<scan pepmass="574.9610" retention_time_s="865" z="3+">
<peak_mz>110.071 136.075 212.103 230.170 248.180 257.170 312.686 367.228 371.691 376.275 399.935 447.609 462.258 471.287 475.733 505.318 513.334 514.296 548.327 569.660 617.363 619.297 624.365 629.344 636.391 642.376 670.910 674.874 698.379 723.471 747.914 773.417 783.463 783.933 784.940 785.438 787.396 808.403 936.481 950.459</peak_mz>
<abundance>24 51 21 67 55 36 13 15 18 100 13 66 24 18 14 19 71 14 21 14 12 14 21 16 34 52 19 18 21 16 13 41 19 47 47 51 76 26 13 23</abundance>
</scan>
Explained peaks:
376.275  y1+ +K(+229.16)
513.334  y2+ +H
257.170  y2++
642.376  y3+ +E
773.417  y4+ +M
936.481  y5+ +Y
462.258  b2+ +(+229.16)-TM
787.396  b5+ +NPN
950.459  b6+ +Y
624.365  y3-H2O+
312.686  y3-H2O++
212.103  internal NP
110.071  immonium H
136.075  immonium Y
230.170  intact tag
Ranked matches:
#1 (+229.16)-TMNPNYMEHK(+229.16): 0.99
Chemical formula: C69[13C]8H121N17[15N]2O21S2; Calculated mass: 1721.8635 Da; Error: -1.3 ppm; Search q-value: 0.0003; Organism: Chaetomium thermophilum; Observed mass: 1721.861 Da; Order not fixed by the main ion series: T1-M2, N3-N5

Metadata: Origin (species): Thermochaetoides thermophila. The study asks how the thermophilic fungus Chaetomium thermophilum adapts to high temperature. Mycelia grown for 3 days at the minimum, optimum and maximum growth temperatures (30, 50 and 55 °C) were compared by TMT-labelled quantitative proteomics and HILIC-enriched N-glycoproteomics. Sample conditions: strain: CGMCC 3.17990; material: mycelium; medium: CCM medium; time: 3 days growth; temperature: 30, 50 and 55 °C mixed in one TMT set; fraction: 4. The digest was prepared with trypsin. The spectra come from Q Exactive Plus, and fragmentation was by HCD.